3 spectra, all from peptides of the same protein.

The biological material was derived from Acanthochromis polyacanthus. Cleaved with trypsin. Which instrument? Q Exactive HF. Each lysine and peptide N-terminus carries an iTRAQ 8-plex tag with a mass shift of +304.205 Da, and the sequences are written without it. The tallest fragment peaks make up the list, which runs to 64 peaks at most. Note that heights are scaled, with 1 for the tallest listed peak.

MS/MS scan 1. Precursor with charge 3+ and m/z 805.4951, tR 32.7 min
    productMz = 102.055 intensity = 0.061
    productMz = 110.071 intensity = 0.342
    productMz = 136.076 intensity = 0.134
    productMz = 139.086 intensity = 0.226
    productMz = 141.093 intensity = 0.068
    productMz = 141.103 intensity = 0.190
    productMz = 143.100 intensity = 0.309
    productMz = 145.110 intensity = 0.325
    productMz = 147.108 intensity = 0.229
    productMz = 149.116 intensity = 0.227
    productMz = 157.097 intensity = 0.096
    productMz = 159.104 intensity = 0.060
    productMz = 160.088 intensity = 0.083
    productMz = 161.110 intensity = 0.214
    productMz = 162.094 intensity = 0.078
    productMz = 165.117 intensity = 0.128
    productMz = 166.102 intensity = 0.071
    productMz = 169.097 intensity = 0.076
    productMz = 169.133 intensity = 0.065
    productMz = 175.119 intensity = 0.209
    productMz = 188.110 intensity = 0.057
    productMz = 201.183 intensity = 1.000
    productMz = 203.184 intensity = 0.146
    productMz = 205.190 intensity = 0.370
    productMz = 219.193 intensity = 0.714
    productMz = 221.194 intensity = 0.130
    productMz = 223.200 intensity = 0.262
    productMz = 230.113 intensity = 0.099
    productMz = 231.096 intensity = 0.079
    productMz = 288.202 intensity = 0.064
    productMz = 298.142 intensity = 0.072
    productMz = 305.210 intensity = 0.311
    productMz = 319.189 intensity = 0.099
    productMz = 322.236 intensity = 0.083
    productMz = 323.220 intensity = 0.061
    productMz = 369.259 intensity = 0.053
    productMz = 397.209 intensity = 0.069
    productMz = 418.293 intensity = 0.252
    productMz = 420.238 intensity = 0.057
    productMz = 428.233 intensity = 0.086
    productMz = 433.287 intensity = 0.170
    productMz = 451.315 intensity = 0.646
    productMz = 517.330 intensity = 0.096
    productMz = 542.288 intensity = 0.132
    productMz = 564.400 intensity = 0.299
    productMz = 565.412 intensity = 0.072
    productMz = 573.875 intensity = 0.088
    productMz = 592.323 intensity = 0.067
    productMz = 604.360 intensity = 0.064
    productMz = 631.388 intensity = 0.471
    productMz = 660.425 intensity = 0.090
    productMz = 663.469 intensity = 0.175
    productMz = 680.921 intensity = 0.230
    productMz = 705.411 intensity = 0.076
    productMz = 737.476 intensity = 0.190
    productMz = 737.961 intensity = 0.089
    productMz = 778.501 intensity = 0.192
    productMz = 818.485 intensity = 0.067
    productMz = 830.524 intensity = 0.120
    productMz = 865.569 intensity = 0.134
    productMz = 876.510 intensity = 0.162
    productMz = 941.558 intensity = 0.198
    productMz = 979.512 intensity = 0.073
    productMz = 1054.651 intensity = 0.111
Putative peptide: KQPALDVLYDVIK (confidence 0.99)
Ions assigned: imm(Y) at 136.076 | intact tag at 305.210 | b1^2 at 369.259 | internal-PALD at 397.209 | b2^2 at 433.287 | y1 at 451.315 | b4^2 at 517.330 | y2 at 564.400 | b5^2 at 573.875 | b6^2 at 631.388 | y3 at 663.469 | b7^2 at 680.921 | y4 at 778.501 | b2 at 865.569 | b10^2 at 876.510 | y5 at 941.558 | y6 at 1054.651

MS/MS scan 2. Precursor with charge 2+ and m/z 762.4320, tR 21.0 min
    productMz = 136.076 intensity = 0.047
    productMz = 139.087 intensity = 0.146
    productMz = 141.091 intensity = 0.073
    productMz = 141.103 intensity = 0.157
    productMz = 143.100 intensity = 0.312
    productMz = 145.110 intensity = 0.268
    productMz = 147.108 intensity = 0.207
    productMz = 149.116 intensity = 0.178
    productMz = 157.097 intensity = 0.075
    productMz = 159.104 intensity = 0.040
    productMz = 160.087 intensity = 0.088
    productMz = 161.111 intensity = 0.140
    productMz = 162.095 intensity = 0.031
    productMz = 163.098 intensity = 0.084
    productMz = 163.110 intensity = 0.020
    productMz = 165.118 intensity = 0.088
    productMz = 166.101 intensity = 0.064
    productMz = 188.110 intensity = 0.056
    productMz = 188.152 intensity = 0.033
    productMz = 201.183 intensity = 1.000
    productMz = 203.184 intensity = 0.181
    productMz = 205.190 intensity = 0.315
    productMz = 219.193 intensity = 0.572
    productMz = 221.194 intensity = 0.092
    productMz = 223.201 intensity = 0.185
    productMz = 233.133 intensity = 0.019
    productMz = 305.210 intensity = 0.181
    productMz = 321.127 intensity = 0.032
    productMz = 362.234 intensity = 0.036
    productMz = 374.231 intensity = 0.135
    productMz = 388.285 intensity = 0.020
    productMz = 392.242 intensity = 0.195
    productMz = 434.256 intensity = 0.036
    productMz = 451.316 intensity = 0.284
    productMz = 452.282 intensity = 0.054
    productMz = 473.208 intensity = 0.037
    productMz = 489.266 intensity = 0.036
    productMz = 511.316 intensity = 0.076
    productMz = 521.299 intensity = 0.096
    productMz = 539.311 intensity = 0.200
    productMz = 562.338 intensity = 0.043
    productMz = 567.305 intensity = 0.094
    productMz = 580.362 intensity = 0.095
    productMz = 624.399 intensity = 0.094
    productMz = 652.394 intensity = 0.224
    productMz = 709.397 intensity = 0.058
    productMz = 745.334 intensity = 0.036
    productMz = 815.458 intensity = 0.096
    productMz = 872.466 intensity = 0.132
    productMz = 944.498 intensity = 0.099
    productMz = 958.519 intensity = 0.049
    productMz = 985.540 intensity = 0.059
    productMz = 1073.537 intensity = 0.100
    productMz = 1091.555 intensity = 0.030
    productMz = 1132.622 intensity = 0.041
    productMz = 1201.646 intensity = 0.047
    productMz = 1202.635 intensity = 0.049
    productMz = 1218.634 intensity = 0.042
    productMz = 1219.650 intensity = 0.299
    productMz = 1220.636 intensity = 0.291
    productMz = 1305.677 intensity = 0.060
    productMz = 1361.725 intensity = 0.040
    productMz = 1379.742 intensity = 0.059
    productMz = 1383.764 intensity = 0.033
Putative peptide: SFIYEEK (confidence 0.99)
Ions assigned: imm(Y) at 136.076 | intact tag at 305.210 | b1 at 392.242 | y1 at 451.316 | a2 at 511.316 | b2-18 at 521.299 | b2 at 539.311 | y2 at 580.362 | a3 at 624.399 | b3 at 652.394 | y3 at 709.397 | b4 at 815.458 | y4 at 872.466 | b5 at 944.498 | y5 at 985.540 | b6 at 1073.537 | y6 at 1132.622

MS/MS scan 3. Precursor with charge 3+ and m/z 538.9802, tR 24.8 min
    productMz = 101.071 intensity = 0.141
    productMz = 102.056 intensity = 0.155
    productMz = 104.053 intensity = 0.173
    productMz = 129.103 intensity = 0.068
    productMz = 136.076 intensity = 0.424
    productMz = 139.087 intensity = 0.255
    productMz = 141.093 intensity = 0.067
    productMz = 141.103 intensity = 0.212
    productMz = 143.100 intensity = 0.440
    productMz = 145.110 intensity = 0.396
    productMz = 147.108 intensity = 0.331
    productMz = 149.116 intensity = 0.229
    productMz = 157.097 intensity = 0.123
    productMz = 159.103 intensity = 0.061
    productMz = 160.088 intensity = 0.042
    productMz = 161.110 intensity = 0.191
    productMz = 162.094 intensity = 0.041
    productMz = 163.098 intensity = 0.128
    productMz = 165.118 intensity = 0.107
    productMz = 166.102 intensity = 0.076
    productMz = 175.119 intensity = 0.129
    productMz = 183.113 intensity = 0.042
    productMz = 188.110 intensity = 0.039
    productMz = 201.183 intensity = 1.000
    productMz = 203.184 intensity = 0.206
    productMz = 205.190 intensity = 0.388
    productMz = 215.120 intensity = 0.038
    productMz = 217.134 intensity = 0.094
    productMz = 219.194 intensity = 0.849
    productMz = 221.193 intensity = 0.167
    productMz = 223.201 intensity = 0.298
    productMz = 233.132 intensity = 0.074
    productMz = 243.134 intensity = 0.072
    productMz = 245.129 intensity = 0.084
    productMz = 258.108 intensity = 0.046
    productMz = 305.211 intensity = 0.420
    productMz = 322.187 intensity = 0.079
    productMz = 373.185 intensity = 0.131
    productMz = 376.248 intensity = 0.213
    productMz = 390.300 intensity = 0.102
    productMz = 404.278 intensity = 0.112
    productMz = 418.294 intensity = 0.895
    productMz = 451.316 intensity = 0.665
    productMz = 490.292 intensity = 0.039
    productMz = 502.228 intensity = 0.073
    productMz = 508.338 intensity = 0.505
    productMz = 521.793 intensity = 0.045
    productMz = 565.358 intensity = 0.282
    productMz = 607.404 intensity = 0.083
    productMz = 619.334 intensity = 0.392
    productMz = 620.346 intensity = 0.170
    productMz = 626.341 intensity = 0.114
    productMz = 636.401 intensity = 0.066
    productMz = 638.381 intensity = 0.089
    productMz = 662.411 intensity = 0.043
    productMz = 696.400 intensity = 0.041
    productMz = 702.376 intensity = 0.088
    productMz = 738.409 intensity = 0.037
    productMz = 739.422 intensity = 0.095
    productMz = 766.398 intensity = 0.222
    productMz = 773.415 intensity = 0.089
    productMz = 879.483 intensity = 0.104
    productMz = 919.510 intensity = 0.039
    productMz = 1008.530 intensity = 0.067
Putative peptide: ANEFLEVGK (confidence 0.99)
Ions assigned: imm(E) at 102.056 | intact tag at 305.211 | b1 at 376.248 | y1 at 451.316 | b2 at 490.292 | y2 at 508.338 | y3 at 607.404 | b3 at 619.334 | y8^2 at 620.346 | a4 at 738.409 | b4 at 766.398 | b5 at 879.483 | b6 at 1008.530
Apparently also in the isolation window: IPFQEMGGK, charge 3, m/z 538.97; its peaks: y3 at 565.358 | b3 at 662.411 | y4 at 696.400 | b5 at 919.510

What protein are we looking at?
Eukaryotic translation initiation factor 3 subunit A (EIF3A, A0A3Q1F727).

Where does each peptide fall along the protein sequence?
ANEFLEVGK (15-23), KQPALDVLYDVIK (24-36), SFIYEEK (769-775).

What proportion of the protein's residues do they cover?
Sequence coverage: 29/1239 residues, 2%.